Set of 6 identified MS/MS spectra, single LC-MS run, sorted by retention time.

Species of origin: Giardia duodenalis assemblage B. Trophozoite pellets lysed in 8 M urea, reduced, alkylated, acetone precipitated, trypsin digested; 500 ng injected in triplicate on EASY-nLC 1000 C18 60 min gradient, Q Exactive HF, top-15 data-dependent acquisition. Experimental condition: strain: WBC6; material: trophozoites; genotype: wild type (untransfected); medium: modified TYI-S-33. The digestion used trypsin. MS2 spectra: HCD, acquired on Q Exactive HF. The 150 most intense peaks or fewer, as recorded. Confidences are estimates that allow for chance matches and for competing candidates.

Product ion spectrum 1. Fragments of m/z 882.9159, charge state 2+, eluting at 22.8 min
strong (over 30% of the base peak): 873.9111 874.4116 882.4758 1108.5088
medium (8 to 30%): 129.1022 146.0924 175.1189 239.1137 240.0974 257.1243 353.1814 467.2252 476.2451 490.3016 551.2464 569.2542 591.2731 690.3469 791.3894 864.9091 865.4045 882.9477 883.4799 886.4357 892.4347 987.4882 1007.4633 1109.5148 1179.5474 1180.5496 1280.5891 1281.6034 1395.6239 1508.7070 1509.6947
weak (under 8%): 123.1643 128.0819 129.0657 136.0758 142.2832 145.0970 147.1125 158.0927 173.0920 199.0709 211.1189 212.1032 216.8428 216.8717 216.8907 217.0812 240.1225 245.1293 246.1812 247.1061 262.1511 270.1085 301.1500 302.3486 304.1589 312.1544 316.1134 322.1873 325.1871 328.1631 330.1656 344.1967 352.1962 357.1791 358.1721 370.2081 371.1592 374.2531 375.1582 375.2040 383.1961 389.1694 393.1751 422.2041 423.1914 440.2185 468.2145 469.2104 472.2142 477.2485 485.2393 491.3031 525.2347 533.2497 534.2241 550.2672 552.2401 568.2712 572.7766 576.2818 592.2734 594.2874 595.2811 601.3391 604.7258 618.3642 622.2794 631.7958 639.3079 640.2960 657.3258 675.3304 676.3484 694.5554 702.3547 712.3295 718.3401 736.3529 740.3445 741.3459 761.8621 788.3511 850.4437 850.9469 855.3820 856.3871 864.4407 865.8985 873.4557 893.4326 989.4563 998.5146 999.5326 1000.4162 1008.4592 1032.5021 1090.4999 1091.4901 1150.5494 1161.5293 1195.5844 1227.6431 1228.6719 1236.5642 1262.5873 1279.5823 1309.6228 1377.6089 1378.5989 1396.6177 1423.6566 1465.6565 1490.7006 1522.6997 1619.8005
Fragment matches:
175.1189,y1 +R
304.1589,y2 +E
476.2451,y4 +TA
591.2731,y5 +D
690.3469,y6 +V
791.3894,y7 +T
892.4347,y8 +T
1007.4633,y9 +D
1108.5088,y10 +T
1179.5474,y11 +A
1280.5891,y12 +T
1395.6239,y13 +D
1508.7070,y14 +L
257.1243,b2 +QQ
370.2081,b3 +L
485.2393,b4 +D
657.3258,b6 +TA
158.0927,y1-NH3
358.1721,y3-NH3
989.4563,y9-H2O
1090.4999,y10-H2O
1091.4901,y10-NH3
1161.5293,y11-H2O
1262.5873,y12-H2O
631.7958,y12-H2O^2
1377.6089,y13-H2O
1378.5989,y13-NH3
1490.7006,y14-H2O
239.1137,b2-H2O
240.0974,b2-NH3
352.1962,b3-H2O
353.1814,b3-NH3
467.2252,b4-H2O
568.2712,b5-H2O
569.2542,b5-NH3
639.3079,b6-H2O
640.2960,b6-NH3
855.3820,b8-H2O
873.9111,prec-H2O^2
199.0709,internal DT-H2O
217.0812,internal DT
312.1544,internal LDT-H2O
330.1656,internal LDT
357.1791,internal QLD
389.1694,internal DTAT
477.2485,y4+i
592.2734,y5+i
874.4116,prec-H2O^2+i
893.4326,y8+i
1008.4592,y9+i
1109.5148,y10+i
1180.5496,y11+i
1281.6034,y12+i
1396.6177,y13+i
Putative peptide: QQLDTATDTTVDTAER (confidence 99%)
Mass error: -0.1 ppm; Backbone bonds with an ion: 13 of 15; Neutral mass: 1763.817 Da
Likely interfering peptide: TAQGEEYTPSGGNIADR, 2+, precursor 883.40. Ions: b2 173.0920, b3 301.1500, y7 702.3547, y9 886.4357, y10 987.4882, y11 1150.5494, y12 1279.5823, y14 1465.6565

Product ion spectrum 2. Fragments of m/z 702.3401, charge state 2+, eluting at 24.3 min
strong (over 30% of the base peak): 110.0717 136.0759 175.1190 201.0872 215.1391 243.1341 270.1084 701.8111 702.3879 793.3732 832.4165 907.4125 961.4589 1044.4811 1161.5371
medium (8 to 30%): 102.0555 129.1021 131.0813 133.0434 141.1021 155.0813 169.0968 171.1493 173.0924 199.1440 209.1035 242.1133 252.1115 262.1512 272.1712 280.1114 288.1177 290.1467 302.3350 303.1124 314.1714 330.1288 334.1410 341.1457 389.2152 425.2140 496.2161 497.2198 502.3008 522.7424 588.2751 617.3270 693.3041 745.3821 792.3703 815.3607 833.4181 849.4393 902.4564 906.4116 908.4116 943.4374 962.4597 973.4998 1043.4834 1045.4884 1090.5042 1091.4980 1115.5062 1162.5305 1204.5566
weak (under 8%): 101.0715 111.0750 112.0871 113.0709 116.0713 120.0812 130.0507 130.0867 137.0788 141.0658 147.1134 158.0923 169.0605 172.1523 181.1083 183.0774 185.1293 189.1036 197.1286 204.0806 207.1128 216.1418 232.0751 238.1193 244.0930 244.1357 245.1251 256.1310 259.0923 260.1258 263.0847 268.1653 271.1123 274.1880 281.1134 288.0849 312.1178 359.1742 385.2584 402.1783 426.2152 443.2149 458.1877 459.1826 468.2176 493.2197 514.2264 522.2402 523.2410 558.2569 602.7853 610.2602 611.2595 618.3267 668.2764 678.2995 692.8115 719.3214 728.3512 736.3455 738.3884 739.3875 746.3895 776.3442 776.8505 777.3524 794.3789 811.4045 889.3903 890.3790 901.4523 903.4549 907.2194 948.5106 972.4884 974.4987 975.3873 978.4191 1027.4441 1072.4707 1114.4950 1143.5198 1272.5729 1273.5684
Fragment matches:
175.1190,y1 +R
290.1467,y2 +D
389.2152,y3 +V
502.3008,y4 +L
617.3270,y5 +D
745.3821,y6 +Q
832.4165,y7 +S
961.4589,y8 +E
1090.5042,y9 +E
1161.5371,y10 +A
243.1341,b2 +LE
314.1714,b3 +A
443.2149,b4 +E
158.0923,y1-NH3
728.3512,y6-NH3
1143.5198,y10-H2O
1272.5729,y11-H2O
1273.5684,y11-NH3
215.1391,a2
312.1178,internal EAE-H2O
330.1288,internal EAE
101.0715,immonium Q
102.0555,immonium E
112.0871,immonium R-NH3
216.1418,a2+i
244.1357,b2+i
618.3267,y5+i
746.3895,y6+i
833.4181,y7+i
962.4597,y8+i
1091.4980,y9+i
1162.5305,y10+i
Putative peptide: LEAEESQDLVDR (confidence 90%)
Mass error: +5.7 ppm; Backbone bonds with an ion: 10 of 11; Neutral mass: 1402.666 Da
Likely interfering peptide: VVC[+57.0215]AAYSHELPR, 2+, precursor 701.35. Ions: b2 199.1440, y2 272.1712, b3 359.1742, y3 385.2584, y6 738.3884, y7 901.4523, y8 972.4884

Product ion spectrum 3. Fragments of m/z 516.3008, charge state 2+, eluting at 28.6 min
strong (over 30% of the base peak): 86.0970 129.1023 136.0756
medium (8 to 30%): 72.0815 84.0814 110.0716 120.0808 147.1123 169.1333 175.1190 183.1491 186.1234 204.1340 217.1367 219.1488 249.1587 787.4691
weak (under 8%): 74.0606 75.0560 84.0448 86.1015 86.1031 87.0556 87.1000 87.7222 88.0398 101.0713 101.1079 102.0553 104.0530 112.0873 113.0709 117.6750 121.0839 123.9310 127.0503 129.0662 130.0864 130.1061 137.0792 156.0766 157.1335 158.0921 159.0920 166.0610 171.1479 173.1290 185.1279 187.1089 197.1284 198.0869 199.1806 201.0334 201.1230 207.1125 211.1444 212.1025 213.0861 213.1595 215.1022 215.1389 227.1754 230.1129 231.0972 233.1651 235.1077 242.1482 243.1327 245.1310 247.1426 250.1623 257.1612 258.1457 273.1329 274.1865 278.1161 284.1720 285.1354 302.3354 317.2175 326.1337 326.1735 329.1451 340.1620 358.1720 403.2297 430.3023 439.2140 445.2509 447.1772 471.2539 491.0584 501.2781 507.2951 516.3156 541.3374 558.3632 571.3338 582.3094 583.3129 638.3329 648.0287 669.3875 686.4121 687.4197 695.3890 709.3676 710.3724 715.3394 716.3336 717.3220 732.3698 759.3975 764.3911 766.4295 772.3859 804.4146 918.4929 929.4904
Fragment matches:
147.1123,y1 +K
204.1340,y2 +G
317.2175,y3 +I
430.3023,y4 +L
558.3632,y5 +Q
686.4121,y6 +Q
787.4691,y7 +T
918.4929,y8 +M
245.1310,b2 +LM
129.1023,y1-H2O
130.0864,y1-NH3
186.1234,y2-H2O
187.1089,y2-NH3
541.3374,y5-NH3
669.3875,y6-NH3
217.1367,a2
507.2951,prec-H2O^2
340.1620,internal TQQ-H2O
358.1720,internal TQQ
471.2539,internal TQQL
74.0606,immonium T
84.0448,immonium Q-NH3
84.0814,immonium K-NH3
86.0970,immonium L/I
101.0713,immonium Q
101.1079,immonium K
104.0530,immonium M
130.1061,y1-H2O+i
687.4197,y6+i
Putative peptide: LMTQQLIGK (confidence 99%)
Mass error: +2.5 ppm; Backbone bonds with an ion: 8 of 8; Neutral mass: 1030.587 Da
Likely interfering peptide: IYAGKPLDGSEYAIHQAAR, 4+, precursor 515.77. Ions: y1 175.1190, y4 445.2509, y5 582.3094, y6 695.3890, y7 766.4295, y8 929.4904

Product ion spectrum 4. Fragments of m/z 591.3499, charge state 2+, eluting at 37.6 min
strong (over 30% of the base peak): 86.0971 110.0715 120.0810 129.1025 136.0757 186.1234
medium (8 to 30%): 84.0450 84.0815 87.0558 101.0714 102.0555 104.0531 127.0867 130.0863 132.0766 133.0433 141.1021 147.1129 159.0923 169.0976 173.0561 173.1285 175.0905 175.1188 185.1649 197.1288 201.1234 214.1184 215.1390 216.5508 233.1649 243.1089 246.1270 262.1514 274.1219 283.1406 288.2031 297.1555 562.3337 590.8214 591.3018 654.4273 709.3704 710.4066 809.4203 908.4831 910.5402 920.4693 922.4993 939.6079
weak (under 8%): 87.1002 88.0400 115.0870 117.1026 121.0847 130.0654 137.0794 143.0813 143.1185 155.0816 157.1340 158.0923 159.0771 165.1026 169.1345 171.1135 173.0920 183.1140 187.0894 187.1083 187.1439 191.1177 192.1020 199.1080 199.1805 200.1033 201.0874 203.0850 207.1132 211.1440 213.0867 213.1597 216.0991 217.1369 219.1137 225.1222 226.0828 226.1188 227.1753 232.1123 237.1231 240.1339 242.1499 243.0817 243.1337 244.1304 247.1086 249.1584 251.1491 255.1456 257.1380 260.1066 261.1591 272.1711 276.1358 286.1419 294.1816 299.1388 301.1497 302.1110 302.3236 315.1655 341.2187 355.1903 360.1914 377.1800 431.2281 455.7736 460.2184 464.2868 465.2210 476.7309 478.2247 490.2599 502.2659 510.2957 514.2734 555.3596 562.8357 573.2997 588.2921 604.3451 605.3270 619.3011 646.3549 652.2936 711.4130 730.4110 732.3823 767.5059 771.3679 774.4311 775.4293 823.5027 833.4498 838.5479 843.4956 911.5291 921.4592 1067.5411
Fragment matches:
175.1188,y1 +R
272.1711,y2 +P
555.3596,y5 +AVL
654.4273,y6 +V
767.5059,y7 +L
838.5479,y8 +A
243.1089,b2 +NQ
910.5402,b9
158.0923,y1-NH3
255.1456,y2-NH3
226.0828,b2-NH3
87.0558,a1
84.0450,immonium Q-NH3
86.0971,immonium L/I
101.0714,immonium Q
87.1002,immonium L/I+i
Putative peptide: NQTALVAVLPR (confidence 90%)
Mass error: -6.4 ppm; Backbone bonds with an ion: 7 of 10; Neutral mass: 1180.685 Da

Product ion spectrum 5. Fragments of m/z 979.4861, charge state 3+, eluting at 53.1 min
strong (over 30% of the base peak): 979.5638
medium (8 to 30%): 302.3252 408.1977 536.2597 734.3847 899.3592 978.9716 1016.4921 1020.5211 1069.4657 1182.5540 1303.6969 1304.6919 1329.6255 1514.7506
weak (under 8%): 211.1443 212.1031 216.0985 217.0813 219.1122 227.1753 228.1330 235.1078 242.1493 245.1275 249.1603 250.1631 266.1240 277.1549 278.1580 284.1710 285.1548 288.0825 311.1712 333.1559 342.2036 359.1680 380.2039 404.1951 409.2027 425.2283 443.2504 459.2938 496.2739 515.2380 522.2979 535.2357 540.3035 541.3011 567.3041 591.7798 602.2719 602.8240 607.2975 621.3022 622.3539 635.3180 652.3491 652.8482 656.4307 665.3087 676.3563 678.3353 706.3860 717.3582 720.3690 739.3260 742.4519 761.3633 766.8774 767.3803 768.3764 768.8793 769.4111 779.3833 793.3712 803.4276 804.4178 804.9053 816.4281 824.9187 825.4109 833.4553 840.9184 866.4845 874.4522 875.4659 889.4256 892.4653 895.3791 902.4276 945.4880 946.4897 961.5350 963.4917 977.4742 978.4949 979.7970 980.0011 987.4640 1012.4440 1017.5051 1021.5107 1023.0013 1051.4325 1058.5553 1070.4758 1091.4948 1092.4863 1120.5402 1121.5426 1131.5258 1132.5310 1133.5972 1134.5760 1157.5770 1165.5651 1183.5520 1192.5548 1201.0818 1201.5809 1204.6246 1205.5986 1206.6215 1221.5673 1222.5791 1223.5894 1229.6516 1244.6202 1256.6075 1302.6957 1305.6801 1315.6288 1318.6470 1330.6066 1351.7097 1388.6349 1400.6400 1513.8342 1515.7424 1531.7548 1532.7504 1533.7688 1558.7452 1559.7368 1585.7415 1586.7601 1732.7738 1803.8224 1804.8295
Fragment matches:
284.1710,y2 +HK
515.2380,y4 +C[+57.0215]A
602.2719,y5 +S
739.3260,y6 +H
899.3592,y7 +C[+57.0215]
1012.4440,y8 +I
1069.4657,y9 +G
535.2357,y9^2
1182.5540,y10 +L
591.7798,y10^2
1329.6255,y11 +F
665.3087,y11^2
1400.6400,y12 +A
1585.7415,y14 +AN
793.3712,y14^2
1732.7738,y15 +F
1803.8224,y16 +A
902.4276,y16^2
987.4640,y18^2 +GI
1023.0013,y19^2 +A
1165.5651,y22^2 +ATI
1201.0818,y23^2 +A
408.1977,b4
536.2597,b5 +Q
607.2975,b6 +A
678.3353,b7 +A
779.3833,b8 +T
892.4653,b9 +I
963.4917,b10 +A
1020.5211,b11 +G
1133.5972,b12 +I
567.3041,b12^2
1204.6246,b13 +A
602.8240,b13^2
1351.7097,b14 +F
676.3563,b14^2
804.4178,b17^2 +ANA
1121.5426,y21-NH3^2
1256.6075,y24-NH3^2
761.3633,b8-H2O
874.4522,b9-H2O
945.4880,b10-H2O
1318.6470,b26-NH3^2
380.2039,a4
219.1122,internal AF
242.1493,internal IAG
266.1240,internal HQ
333.1559,internal FAN
404.1951,internal AFAN
409.2027,b4+i
946.4897,b10-H2O+i
1070.4758,y9+i
1183.5520,y10+i
1201.5809,y23^2+i
1804.8295,y16+i
Putative peptide: GNVHQAATIAGIAFANAFLGIC[+57.0215]HSC[+57.0215]AHK (confidence 99%)
Mass error: +1.0 ppm; Backbone bonds with an ion: 21 of 27; Neutral mass: 2935.436 Da
Likely interfering peptide: IIDTPIPFSDEAPSVLIK, 2+, precursor 978.04. Ions: b2 227.1753, b3 342.2036, b4 443.2504, b5 540.3035, y6 656.4307, y12 1302.6957

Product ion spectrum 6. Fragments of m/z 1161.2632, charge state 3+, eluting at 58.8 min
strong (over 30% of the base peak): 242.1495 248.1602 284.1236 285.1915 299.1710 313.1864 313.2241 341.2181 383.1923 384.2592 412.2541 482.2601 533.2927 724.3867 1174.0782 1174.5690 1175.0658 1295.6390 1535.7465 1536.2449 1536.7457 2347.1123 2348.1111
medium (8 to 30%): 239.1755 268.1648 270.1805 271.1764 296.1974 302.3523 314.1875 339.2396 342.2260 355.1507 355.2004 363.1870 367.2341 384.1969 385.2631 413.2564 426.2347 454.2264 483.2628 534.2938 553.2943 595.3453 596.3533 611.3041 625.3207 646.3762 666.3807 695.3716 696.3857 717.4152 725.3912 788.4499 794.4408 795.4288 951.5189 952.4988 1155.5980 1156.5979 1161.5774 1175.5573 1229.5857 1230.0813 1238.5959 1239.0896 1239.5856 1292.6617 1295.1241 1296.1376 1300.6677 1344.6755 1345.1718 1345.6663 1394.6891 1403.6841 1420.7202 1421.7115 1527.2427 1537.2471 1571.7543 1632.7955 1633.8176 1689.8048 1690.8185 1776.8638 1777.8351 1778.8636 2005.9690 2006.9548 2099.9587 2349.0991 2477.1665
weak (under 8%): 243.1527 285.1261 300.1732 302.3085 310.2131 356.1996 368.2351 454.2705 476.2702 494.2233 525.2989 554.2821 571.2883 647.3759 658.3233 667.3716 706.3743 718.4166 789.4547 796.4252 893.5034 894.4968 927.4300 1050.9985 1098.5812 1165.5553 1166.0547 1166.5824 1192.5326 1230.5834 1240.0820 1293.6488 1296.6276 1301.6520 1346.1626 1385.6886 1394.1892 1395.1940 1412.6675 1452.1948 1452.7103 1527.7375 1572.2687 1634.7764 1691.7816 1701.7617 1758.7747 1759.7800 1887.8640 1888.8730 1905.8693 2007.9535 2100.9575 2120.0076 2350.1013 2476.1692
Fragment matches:
248.1602,y2 +TK
363.1870,y3 +D
476.2702,y4 +I
533.2927,y5 +G
646.3762,y6 +L
717.4152,y7 +A
788.4499,y8 +A
951.5189,y9 +Y
1098.5812,y10 +F
1155.5980,y11 +G
1292.6617,y12 +H
1420.7202,y13 +Q
1535.7465,y14 +D
1632.7955,y15 +P
1689.8048,y16 +G
1776.8638,y17 +S
2005.9690,y19 +TQ
2347.1123,y22 +PML
1174.0782,y22^2
2476.1692,y23 +E
1238.5959,y23^2
1295.1241,y24^2 +I
1344.6755,y25^2 +V
1394.1892,y26^2 +V
242.1495,b3 +AGI
341.2181,b4 +V
412.2541,b5 +A
695.3716,b8 +PAD
794.4408,b9 +V
893.5034,b10 +V
1403.6841,y13-NH3
1887.8640,y18-NH3
1229.5857,y23-H2O^2
1385.6886,y26-NH3^2
1527.2427,y29-NH3^2
313.2241,a4
384.2592,a5
667.3716,a8
268.1648,internal VAP
270.1805,internal GIV
284.1236,internal PAD
313.1864,internal AALG
383.1923,internal PADV
482.2601,internal PADVV
571.2883,internal PMLTQ
595.3453,internal PADVVI
658.3233,internal PMLTQS
243.1527,b3+i
285.1261,internal PAD+i
314.1875,internal AALG+i
384.1969,internal PADV+i
385.2631,a5+i
413.2564,b5+i
483.2628,internal PADVV+i
534.2938,y5+i
596.3533,internal PADVVI+i
647.3759,y6+i
718.4166,y7+i
789.4547,y8+i
1156.5979,y11+i
1230.0813,y23-H2O^2+i
1230.5834,y23-H2O^2+2i
1239.0896,y23^2+i
1239.5856,y23^2+2i
1240.0820,y23^2+3i
1345.1718,y25^2+i
1345.6663,y25^2+2i
1346.1626,y25^2+3i
1394.6891,y26^2+i
1395.1940,y26^2+2i
1421.7115,y13+i
1527.7375,y29-NH3^2+i
1536.7457,y14+i
1690.8185,y16+i
1888.8730,y18-NH3+i
2348.1111,y22+i
2349.0991,y22+2i
2350.1013,y22+3i
2477.1665,y23+i
Putative peptide: AGIVAPADVVIEPMLTQSGPDQHGFYAALGIDTK (confidence 99%)
Mass error: +2.3 ppm; Backbone bonds with an ion: 25 of 33; Neutral mass: 3480.768 Da